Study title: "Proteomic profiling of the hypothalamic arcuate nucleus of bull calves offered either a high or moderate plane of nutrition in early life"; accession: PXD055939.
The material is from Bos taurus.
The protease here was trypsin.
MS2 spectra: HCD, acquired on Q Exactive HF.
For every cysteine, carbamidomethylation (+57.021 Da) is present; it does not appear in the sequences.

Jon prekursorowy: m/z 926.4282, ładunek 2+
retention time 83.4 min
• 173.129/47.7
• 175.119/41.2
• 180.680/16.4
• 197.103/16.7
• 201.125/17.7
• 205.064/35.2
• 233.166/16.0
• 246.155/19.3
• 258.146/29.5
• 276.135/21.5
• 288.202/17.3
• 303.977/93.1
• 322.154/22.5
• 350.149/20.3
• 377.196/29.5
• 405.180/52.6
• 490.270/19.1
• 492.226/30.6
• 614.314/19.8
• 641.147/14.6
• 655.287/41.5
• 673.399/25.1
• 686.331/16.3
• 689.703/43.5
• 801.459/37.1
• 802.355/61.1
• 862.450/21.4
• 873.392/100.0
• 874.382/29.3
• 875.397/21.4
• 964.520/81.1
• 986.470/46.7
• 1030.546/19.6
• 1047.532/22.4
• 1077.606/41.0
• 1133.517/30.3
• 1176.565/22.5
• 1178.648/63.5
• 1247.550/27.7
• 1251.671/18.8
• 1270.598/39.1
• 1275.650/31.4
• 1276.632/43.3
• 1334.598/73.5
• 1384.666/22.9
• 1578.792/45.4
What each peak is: y1 at 175.119, y2 at 246.155, y3 at 377.196, y4 at 492.226, y5 at 655.287, y6 at 802.355, y7 at 873.392, y8 at 986.470, y9 at 1133.517, y10 at 1247.550, y11 at 1334.598, b2 at 201.125, b3 at 258.146, b4 at 405.180, a2 at 173.129, internal GM(+15.99) at 205.064
Top hit: TVGM(+15.99)LSNM(+15.99)IAFYDMAR, 0.99
Modified residues: oxidation on M4 and oxidation on M8
Molecular formula: C79H126N20O25S3
Explained intensity: 43%
Bonds covered: 14 of 15
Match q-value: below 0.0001
Protein: V-type proton ATPase catalytic subunit A (ATP6V1A, P31404)
Protein positions: 537-552